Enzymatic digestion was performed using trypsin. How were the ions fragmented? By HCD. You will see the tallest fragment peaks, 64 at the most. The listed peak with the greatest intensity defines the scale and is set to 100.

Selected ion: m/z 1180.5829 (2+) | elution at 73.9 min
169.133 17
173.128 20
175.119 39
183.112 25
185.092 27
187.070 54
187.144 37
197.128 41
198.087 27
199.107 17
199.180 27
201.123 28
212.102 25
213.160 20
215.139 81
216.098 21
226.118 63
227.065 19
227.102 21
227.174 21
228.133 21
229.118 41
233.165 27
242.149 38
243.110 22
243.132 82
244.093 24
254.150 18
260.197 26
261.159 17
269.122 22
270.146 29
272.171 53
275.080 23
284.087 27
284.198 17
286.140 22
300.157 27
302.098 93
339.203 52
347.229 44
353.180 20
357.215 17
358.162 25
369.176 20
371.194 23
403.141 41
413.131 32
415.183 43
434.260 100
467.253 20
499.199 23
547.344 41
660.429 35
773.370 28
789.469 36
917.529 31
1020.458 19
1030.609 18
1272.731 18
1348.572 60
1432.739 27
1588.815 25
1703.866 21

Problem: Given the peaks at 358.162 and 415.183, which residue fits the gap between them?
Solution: Observed difference: 57.021. Matching residue: glycine (G). Residue mass: 57.021.

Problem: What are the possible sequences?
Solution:
  LEDGELDGVC[Carbamidomethyl]NQLQELISSLK	99%

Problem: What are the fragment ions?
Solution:
ion	m/z
y2	260.197
y3	347.229
y4	434.260
y5	547.344
y6	660.429
y7	789.469
y8	917.529
y9	1030.609
y11	1272.731
y12	1432.739
y14	1588.815
y15	1703.866
b2	243.132
b3	358.162
b4	415.183
a2	215.139
int EDG-H2O	284.087
int LDG	286.140
int GEL	300.157
int EDG	302.098
int LQE-H2O	353.180
int LQE	371.194
int C[Carbamidomethyl]NQ	403.141

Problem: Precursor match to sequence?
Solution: Calculated m/z: 1180.5861; error: -2.7 ppm.

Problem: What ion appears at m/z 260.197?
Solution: m/z: 260.197 | Ion: y2 | Description: the last 2 residues (LK), charge 1+